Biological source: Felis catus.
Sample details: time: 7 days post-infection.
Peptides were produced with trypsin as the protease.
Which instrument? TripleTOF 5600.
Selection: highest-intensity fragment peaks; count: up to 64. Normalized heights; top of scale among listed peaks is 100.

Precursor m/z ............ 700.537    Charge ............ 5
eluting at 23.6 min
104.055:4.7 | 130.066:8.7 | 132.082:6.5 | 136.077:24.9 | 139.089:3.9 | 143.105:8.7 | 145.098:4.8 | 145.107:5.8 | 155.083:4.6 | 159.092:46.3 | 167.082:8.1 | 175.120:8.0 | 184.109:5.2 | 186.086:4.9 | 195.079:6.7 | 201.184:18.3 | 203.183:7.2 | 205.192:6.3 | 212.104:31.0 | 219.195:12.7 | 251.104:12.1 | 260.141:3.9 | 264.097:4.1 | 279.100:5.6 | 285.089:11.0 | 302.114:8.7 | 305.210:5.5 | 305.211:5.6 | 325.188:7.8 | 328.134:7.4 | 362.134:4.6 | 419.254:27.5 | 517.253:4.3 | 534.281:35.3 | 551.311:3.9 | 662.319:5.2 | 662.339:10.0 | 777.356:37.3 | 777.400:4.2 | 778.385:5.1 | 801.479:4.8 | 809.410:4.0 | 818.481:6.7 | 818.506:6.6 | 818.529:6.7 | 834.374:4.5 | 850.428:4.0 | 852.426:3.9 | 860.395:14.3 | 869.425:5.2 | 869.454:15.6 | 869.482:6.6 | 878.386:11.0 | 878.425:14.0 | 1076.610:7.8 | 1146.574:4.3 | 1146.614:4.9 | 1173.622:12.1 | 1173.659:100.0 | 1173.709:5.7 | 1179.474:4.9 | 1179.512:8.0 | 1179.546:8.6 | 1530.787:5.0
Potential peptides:
#1 [+304.2054]-NDQDTWDYTNPNLSGQGDPGSNPNK[+304.2054]R (prob. 90%)
PTMs: an iTRAQ 8-plex tag on the N-terminus and an iTRAQ 8-plex tag on K25; Molecular formula: C133[13C]14H224N44[15N]2O53; Calculated mass: 3497.6657 Da; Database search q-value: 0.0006; Protein: RRM domain-containing protein (HNRNPL, A0ABI8AAC1); Protein positions: 277-302; Taxon: Felis catus; Observed mass: 3497.649 Da; Residues the ladder does not order: W6-D7, Y8-L13, G15-D18, G20-N22, P23-K25
Peak labels: imm. Y at 136.077, imm. W at 159.092, y(1) at 175.120, internal NP-CO at 184.109, internal GQ at 186.086, internal NP at 212.104, internal WD at 302.114, intact tag at 305.211, internal PNL at 325.188, b(1) at 419.254, b(2)-NH3 at 517.253, b(2) at 534.281, b(3) at 662.339, b(4) at 777.356, y(4)-NH3 at 801.479, y(13)++ at 809.410, y(4) at 818.506, b(5)-H2O at 860.395, b(5) at 878.425, y(7) at 1076.610, y(8) at 1173.659, b(7) at 1179.512, y(12) at 1530.787